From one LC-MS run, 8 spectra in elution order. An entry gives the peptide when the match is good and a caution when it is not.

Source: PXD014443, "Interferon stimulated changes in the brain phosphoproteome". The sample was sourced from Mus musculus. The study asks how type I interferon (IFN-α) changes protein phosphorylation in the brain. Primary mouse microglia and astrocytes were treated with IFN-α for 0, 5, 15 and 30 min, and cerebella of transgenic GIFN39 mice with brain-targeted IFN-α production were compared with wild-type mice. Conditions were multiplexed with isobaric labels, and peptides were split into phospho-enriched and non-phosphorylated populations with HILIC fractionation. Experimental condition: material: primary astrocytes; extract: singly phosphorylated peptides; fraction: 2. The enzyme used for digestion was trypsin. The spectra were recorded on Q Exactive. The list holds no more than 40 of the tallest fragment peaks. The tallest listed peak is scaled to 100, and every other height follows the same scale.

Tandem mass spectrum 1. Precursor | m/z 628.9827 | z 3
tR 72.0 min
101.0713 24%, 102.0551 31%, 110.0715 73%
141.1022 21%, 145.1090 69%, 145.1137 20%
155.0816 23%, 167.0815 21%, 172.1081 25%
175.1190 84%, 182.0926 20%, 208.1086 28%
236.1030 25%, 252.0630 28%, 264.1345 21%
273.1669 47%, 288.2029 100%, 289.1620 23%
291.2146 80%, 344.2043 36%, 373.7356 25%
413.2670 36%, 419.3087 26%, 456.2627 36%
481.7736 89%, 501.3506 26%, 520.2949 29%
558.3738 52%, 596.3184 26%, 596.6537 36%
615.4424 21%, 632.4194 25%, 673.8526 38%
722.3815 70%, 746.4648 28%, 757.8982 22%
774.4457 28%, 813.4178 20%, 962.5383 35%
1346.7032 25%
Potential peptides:
#1 (+144.10)-QAPS(+79.97)ISDSEGK(+144.10)EIR, probability 70%
#2 (+144.10)-QAPSIS(+79.97)DSEGK(+144.10)EIR, probability 30%
Peaks accounted for (best match):
101.0713 24% (immonium Q), 102.0551 31% (immonium E), 110.0715 73% (n/a)
141.1022 21% (n/a), 145.1090 69% (tag ion), 145.1137 20% (n/a)
155.0816 23% (n/a), 167.0815 21% (n/a), 172.1081 25% (n/a)
175.1190 84% (y1), 182.0926 20% (n/a), 208.1086 28% (n/a)
236.1030 25% (n/a), 252.0630 28% (n/a), 264.1345 21% (n/a)
273.1669 47% (b1), 288.2029 100% (y2), 289.1620 23% (n/a)
291.2146 80% (n/a), 344.2043 36% (b2), 373.7356 25% (y5^2+)
413.2670 36% (a3), 419.3087 26% (n/a), 456.2627 36% (n/a)
481.7736 89% (y7^2+), 501.3506 26% (n/a), 520.2949 29% (n/a)
558.3738 52% (n/a), 596.3184 26% (prec-H3PO4^3+), 596.6537 36% (prec-H3PO4^3+ 13C)
615.4424 21% (n/a), 632.4194 25% (n/a), 673.8526 38% (y11-H3PO4^2+)
722.3815 70% (y12-H3PO4^2+), 746.4648 28% (y5), 757.8982 22% (y13-H3PO4^2+)
774.4457 28% (n/a), 813.4178 20% (n/a), 962.5383 35% (y7)
1346.7032 25% (y11-H3PO4)

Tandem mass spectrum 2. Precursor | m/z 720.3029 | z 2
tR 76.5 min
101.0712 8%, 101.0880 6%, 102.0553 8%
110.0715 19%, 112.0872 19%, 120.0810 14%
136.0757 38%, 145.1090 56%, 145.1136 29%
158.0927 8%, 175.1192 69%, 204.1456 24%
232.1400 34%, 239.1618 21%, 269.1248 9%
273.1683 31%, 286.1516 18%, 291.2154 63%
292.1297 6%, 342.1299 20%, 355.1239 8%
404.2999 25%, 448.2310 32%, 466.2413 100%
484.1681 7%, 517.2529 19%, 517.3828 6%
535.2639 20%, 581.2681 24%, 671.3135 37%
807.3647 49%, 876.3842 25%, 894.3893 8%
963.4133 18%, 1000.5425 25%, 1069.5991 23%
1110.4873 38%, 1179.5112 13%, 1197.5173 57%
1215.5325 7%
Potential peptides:
#1 (+144.10)-SFS(+79.97)SPEDYQR, probability 98%
Mods: an iTRAQ 4-plex tag on the N-terminus and phosphorylation on S3
Error: +1.7 ppm
Backbone bonds with an ion: 6 of 9
Peaks accounted for:
101.0712 8% (immonium Q), 101.0880 6% (n/a), 102.0553 8% (immonium E)
110.0715 19% (n/a), 112.0872 19% (immonium R-NH3), 120.0810 14% (immonium F)
136.0757 38% (immonium Y), 145.1090 56% (tag ion), 145.1136 29% (n/a)
158.0927 8% (y1-NH3), 175.1192 69% (y1), 204.1456 24% (a1)
232.1400 34% (b1), 239.1618 21% (n/a), 269.1248 9% (n/a)
273.1683 31% (n/a), 286.1516 18% (y2-NH3), 291.2154 63% (n/a)
292.1297 6% (int YQ), 342.1299 20% (int PED), 355.1239 8% (n/a)
404.2999 25% (n/a), 448.2310 32% (b3-H3PO4), 466.2413 100% (y3)
484.1681 7% (n/a), 517.2529 19% (n/a), 517.3828 6% (n/a)
535.2639 20% (b4-H3PO4), 581.2681 24% (y4), 671.3135 37% (prec-H3PO4^2+)
807.3647 49% (y6), 876.3842 25% (b7-H3PO4), 894.3893 8% (y7)
963.4133 18% (y8-H3PO4), 1000.5425 25% (n/a), 1069.5991 23% (n/a)
1110.4873 38% (y9-H3PO4), 1179.5112 13% (n/a), 1197.5173 57% (n/a)
1215.5325 7% (n/a)

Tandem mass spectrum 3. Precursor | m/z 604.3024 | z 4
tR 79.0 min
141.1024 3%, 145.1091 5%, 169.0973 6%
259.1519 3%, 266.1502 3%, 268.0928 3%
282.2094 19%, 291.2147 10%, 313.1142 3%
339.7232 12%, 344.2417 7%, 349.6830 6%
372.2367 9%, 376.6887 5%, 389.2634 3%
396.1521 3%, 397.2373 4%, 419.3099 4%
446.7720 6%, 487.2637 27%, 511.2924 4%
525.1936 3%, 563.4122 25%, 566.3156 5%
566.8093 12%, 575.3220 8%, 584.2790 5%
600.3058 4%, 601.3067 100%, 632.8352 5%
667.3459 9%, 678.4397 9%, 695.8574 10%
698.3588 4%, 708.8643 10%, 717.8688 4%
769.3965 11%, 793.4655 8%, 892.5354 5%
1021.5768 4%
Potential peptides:
#1 (+144.10)-GGIDNPAITS(+79.97)DQEVDDK(+144.10)K(+144.10), probability 90%
#2 (+144.10)-GGIDNPAIT(+79.97)SDQEVDDK(+144.10)K(+144.10), probability 5%
Mods: an iTRAQ 4-plex tag on the N-terminus, phosphorylation on S10, an iTRAQ 4-plex tag on K17 and an iTRAQ 4-plex tag on K18
Error: +2.7 ppm
Backbone bonds with an ion: 14 of 17
Peaks accounted for (best match):
141.1024 3% (int PA-CO), 145.1091 5% (tag ion), 169.0973 6% (int PA)
259.1519 3% (b2), 266.1502 3% (n/a), 268.0928 3% (n/a)
282.2094 19% (y2^2+), 291.2147 10% (y1), 313.1142 3% (n/a)
339.7232 12% (y3^2+), 344.2417 7% (a3), 349.6830 6% (n/a)
372.2367 9% (b3), 376.6887 5% (n/a), 389.2634 3% (n/a)
396.1521 3% (n/a), 397.2373 4% (y4^2+), 419.3099 4% (n/a)
446.7720 6% (y5^2+), 487.2637 27% (b4), 511.2924 4% (y6^2+)
525.1936 3% (n/a), 563.4122 25% (y2), 566.3156 5% (y7-H2O^2+)
566.8093 12% (y7-NH3^2+), 575.3220 8% (y7^2+), 584.2790 5% (b5-NH3)
600.3058 4% (n/a), 601.3067 100% (b5), 632.8352 5% (y8^2+)
667.3459 9% (y9-H3PO4^2+), 678.4397 9% (y3), 695.8574 10% (n/a)
698.3588 4% (b6), 708.8643 10% (n/a), 717.8688 4% (y10-H3PO4^2+)
769.3965 11% (b7), 793.4655 8% (y4), 892.5354 5% (y5)
1021.5768 4% (y6)

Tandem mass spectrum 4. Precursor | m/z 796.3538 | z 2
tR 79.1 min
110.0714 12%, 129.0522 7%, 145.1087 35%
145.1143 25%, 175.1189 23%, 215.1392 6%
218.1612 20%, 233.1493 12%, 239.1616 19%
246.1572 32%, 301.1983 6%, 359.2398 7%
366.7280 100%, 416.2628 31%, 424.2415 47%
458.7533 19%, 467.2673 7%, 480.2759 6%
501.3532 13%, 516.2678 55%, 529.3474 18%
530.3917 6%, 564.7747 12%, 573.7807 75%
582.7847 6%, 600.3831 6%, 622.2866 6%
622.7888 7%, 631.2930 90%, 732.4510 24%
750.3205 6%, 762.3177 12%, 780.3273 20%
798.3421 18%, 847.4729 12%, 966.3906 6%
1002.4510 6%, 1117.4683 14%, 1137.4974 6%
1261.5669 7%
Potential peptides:
#1 (+144.10)-LK(+144.10)SDDS(+79.97)DDDTL, probability 99%
Mods: an iTRAQ 4-plex tag on the N-terminus, an iTRAQ 4-plex tag on K2 and phosphorylation on S6
Error: +1.6 ppm
Backbone bonds with an ion: 4 of 10
Peaks accounted for:
110.0714 12% (n/a), 129.0522 7% (n/a), 145.1087 35% (tag ion)
145.1143 25% (n/a), 175.1189 23% (n/a), 215.1392 6% (y2-H2O)
218.1612 20% (n/a), 233.1493 12% (y2), 239.1616 19% (n/a)
246.1572 32% (n/a), 301.1983 6% (n/a), 359.2398 7% (n/a)
366.7280 100% (n/a), 416.2628 31% (n/a), 424.2415 47% (b5^2+)
458.7533 19% (b6-H3PO4^2+), 467.2673 7% (n/a), 480.2759 6% (n/a)
501.3532 13% (n/a), 516.2678 55% (b7-H3PO4^2+), 529.3474 18% (n/a)
530.3917 6% (b2), 564.7747 12% (n/a), 573.7807 75% (b8-H3PO4^2+)
582.7847 6% (n/a), 600.3831 6% (n/a), 622.2866 6% (n/a)
622.7888 7% (n/a), 631.2930 90% (b9-H3PO4^2+), 732.4510 24% (b4)
750.3205 6% (n/a), 762.3177 12% (n/a), 780.3273 20% (n/a)
798.3421 18% (n/a), 847.4729 12% (b5), 966.3906 6% (n/a)
1002.4510 6% (n/a), 1117.4683 14% (n/a), 1137.4974 6% (n/a)
1261.5669 7% (b9-H3PO4)

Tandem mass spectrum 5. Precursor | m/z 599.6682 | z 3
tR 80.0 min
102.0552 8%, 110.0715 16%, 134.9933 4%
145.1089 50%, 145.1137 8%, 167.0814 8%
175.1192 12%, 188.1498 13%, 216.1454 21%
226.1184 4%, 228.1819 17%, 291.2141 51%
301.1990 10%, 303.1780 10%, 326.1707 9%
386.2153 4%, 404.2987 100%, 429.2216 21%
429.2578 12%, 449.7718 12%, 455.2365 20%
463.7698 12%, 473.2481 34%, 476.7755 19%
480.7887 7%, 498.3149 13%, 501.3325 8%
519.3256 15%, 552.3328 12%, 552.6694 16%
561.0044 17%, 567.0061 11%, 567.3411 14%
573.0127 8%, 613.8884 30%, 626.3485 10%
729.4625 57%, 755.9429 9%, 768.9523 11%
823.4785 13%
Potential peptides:
#1 (+144.10)-ASTS(+79.97)PQK(+144.10)PLDLK(+144.10), probability 80%
#2 (+144.10)-AST(+79.97)SPQK(+144.10)PLDLK(+144.10), probability 15%
Peaks accounted for (best match):
102.0552 8% (n/a), 110.0715 16% (n/a), 134.9933 4% (n/a)
145.1089 50% (tag ion), 145.1137 8% (n/a), 167.0814 8% (n/a)
175.1192 12% (n/a), 188.1498 13% (a1), 216.1454 21% (b1)
226.1184 4% (int PQ), 228.1819 17% (n/a), 291.2141 51% (y1)
301.1990 10% (n/a), 303.1780 10% (b2), 326.1707 9% (int PLD)
386.2153 4% (b3-H2O), 404.2987 100% (y2), 429.2216 21% (n/a)
429.2578 12% (n/a), 449.7718 12% (n/a), 455.2365 20% (n/a)
463.7698 12% (n/a), 473.2481 34% (b4-H3PO4), 476.7755 19% (n/a)
480.7887 7% (n/a), 498.3149 13% (int PQK(+144.10)), 501.3325 8% (y6^2+)
519.3256 15% (y3), 552.3328 12% (n/a), 552.6694 16% (n/a)
561.0044 17% (n/a), 567.0061 11% (prec-H3PO4^3+), 567.3411 14% (prec-H3PO4^3+ 13C)
573.0127 8% (n/a), 613.8884 30% (y8^2+), 626.3485 10% (n/a)
729.4625 57% (y5), 755.9429 9% (n/a), 768.9523 11% (n/a)
823.4785 13% (int PQK(+144.10)PLD)

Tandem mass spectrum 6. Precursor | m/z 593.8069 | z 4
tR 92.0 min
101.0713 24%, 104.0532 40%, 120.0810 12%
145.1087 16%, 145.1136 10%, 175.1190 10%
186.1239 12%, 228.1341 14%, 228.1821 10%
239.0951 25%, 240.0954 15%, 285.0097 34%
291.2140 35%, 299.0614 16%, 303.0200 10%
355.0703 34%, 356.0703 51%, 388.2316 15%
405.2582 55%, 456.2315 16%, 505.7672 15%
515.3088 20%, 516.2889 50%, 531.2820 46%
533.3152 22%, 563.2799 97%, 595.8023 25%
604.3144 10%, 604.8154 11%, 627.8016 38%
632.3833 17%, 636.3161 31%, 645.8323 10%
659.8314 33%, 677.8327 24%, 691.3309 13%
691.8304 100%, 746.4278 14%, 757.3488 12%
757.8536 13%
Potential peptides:
#1 (+144.10)-M(+15.99)SMK(+144.10)EVDEQMLNVQNK(+144.10), probability 65%
#2 (+144.10)-MSM(+15.99)K(+144.10)EVDEQMLNVQNK(+144.10), probability 30%
Peaks accounted for (best match):
101.0713 24% (immonium Q), 104.0532 40% (immonium M), 120.0810 12% (n/a)
145.1087 16% (tag ion), 145.1136 10% (n/a), 175.1190 10% (n/a)
186.1239 12% (n/a), 228.1341 14% (int LN), 228.1821 10% (n/a)
239.0951 25% (n/a), 240.0954 15% (n/a), 285.0097 34% (n/a)
291.2140 35% (y1), 299.0614 16% (n/a), 303.0200 10% (n/a)
355.0703 34% (n/a), 356.0703 51% (n/a), 388.2316 15% (y2-NH3)
405.2582 55% (y2), 456.2315 16% (b5^2+), 505.7672 15% (b6^2+)
515.3088 20% (y3-H2O), 516.2889 50% (y3-NH3), 531.2820 46% (n/a)
533.3152 22% (y3), 563.2799 97% (b7^2+), 595.8023 25% (n/a)
604.3144 10% (n/a), 604.8154 11% (n/a), 627.8016 38% (b8^2+)
632.3833 17% (y4), 636.3161 31% (n/a), 645.8323 10% (n/a)
659.8314 33% (n/a), 677.8327 24% (n/a), 691.3309 13% (n/a)
691.8304 100% (b9^2+), 746.4278 14% (y5), 757.3488 12% (b10^2+)
757.8536 13% (b10^2+ 13C)

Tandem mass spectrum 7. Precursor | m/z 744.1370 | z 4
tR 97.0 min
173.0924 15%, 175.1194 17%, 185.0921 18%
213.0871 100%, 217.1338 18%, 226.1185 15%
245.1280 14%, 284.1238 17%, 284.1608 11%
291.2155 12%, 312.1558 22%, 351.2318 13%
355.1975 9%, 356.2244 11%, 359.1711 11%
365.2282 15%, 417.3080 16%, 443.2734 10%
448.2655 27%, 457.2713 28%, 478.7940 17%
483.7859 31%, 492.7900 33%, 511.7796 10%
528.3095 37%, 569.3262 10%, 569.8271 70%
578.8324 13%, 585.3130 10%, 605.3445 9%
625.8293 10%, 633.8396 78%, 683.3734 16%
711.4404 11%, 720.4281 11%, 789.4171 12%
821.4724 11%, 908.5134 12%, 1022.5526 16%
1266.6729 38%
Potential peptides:
#1 (+144.10)-K(+144.10)PNTPSAATAAPDVPFNSTGS(+79.97)FK(+144.10)R, probability 90%
#2 (+144.10)-K(+144.10)PNTPSAATAAPDVPFNST(+79.97)GSFK(+144.10)R, probability 5%
Mods: an iTRAQ 4-plex tag on the N-terminus, an iTRAQ 4-plex tag on K1, phosphorylation on S21 and an iTRAQ 4-plex tag on K23
Error: +2.2 ppm
Backbone bonds with an ion: 7 of 23
Peaks accounted for (best match):
173.0924 15% (int AT), 175.1194 17% (y1), 185.0921 18% (int PS)
213.0871 100% (int PD), 217.1338 18% (int PF-CO), 226.1185 15% (n/a)
245.1280 14% (int PF), 284.1238 17% (int APD), 284.1608 11% (n/a)
291.2155 12% (n/a), 312.1558 22% (int PDV), 351.2318 13% (n/a)
355.1975 9% (n/a), 356.2244 11% (b4-H2O^2+), 359.1711 11% (int PFN)
365.2282 15% (b4^2+), 417.3080 16% (b1), 443.2734 10% (n/a)
448.2655 27% (b6-H2O^2+), 457.2713 28% (b6^2+), 478.7940 17% (n/a)
483.7859 31% (b7-H2O^2+), 492.7900 33% (b7^2+), 511.7796 10% (y8-H3PO4^2+)
528.3095 37% (b8^2+), 569.3262 10% (n/a), 569.8271 70% (b9-H2O^2+)
578.8324 13% (b9^2+), 585.3130 10% (y9-H3PO4^2+), 605.3445 9% (b10-H2O^2+)
625.8293 10% (n/a), 633.8396 78% (y10-H3PO4^2+), 683.3734 16% (y11-H3PO4^2+)
711.4404 11% (b4-H2O), 720.4281 11% (y5-H3PO4), 789.4171 12% (y13-H3PO4^2+)
821.4724 11% (y6-H3PO4), 908.5134 12% (y7-H3PO4), 1022.5526 16% (y8-H3PO4)
1266.6729 38% (y10-H3PO4)

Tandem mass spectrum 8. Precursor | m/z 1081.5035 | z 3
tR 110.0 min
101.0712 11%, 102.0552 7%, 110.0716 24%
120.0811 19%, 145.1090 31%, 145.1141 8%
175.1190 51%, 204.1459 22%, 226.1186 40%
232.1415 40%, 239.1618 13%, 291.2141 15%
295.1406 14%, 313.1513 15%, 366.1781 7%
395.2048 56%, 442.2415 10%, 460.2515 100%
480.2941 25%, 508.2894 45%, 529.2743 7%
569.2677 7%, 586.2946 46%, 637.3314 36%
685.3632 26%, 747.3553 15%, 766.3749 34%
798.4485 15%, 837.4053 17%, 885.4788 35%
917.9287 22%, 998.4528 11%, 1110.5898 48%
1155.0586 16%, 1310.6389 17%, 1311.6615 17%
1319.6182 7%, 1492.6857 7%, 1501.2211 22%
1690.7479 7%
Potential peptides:
#1 (+144.10)-SYLEEAPERSEGVQDAEPQSLVGS(+79.97)PSTR, probability 98%
Mods: an iTRAQ 4-plex tag on the N-terminus and phosphorylation on S24
Error: -0.3 ppm
Backbone bonds with an ion: 9 of 27
Peaks accounted for:
101.0712 11% (immonium Q), 102.0552 7% (immonium E), 110.0716 24% (n/a)
120.0811 19% (n/a), 145.1090 31% (tag ion), 145.1141 8% (n/a)
175.1190 51% (y1), 204.1459 22% (a1), 226.1186 40% (int PQ)
232.1415 40% (b1), 239.1618 13% (n/a), 291.2141 15% (n/a)
295.1406 14% (int PQS-H2O), 313.1513 15% (int PQS), 366.1781 7% (n/a)
395.2048 56% (b2), 442.2415 10% (y4-H2O), 460.2515 100% (y4)
480.2941 25% (a3), 508.2894 45% (b3), 529.2743 7% (y5-H3PO4)
569.2677 7% (n/a), 586.2946 46% (y6-H3PO4), 637.3314 36% (b4)
685.3632 26% (y7-H3PO4), 747.3553 15% (n/a), 766.3749 34% (b5)
798.4485 15% (y8-H3PO4), 837.4053 17% (b6), 885.4788 35% (y9-H3PO4)
917.9287 22% (b15^2+), 998.4528 11% (n/a), 1110.5898 48% (y11-H3PO4)
1155.0586 16% (n/a), 1310.6389 17% (n/a), 1311.6615 17% (n/a)
1319.6182 7% (n/a), 1492.6857 7% (n/a), 1501.2211 22% (n/a)
1690.7479 7% (n/a)